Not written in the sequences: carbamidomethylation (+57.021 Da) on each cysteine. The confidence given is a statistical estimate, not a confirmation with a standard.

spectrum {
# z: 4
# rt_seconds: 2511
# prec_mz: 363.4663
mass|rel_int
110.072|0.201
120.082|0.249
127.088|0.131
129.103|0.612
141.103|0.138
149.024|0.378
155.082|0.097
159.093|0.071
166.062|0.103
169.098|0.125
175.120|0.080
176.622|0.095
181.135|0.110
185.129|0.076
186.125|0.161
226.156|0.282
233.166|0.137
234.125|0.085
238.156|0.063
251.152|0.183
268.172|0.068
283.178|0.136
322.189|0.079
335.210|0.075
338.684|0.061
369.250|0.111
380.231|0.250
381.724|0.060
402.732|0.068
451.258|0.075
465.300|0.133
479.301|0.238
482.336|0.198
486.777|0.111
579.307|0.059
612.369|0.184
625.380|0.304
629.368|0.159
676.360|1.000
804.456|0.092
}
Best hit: KGPPVAPKPAWFR
Chance of being right: 0.99
Modifications: none
Precursor mass error: +8.0 ppm
Matched intensity: 49%
From protein: Pro-interleukin-16 (IL16, Q14005)
Residues: 781-793
Taxon: Homo sapiens
Measured neutral mass: 1449.836 Da
Residues whose order the peaks leave open: K1-G2, A10-W11
Marked peaks:
120.082,F immonium
127.088,internal GP-CO
155.082,internal GP
159.093,W immonium
169.098,b2-NH3
175.120,y1
186.125,b2
226.156,internal PK
283.178,b3
322.189,y2
338.684,y5(2+)
380.231,b4
402.732,y6(2+)
451.258,y7(2+)
479.301,b5
486.777,y8(2+)
579.307,y4
676.360,y5
804.456,y6

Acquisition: Sample source (organism): Homo sapiens. Digestion protease: trypsin. Peptide fragmentation: HCD.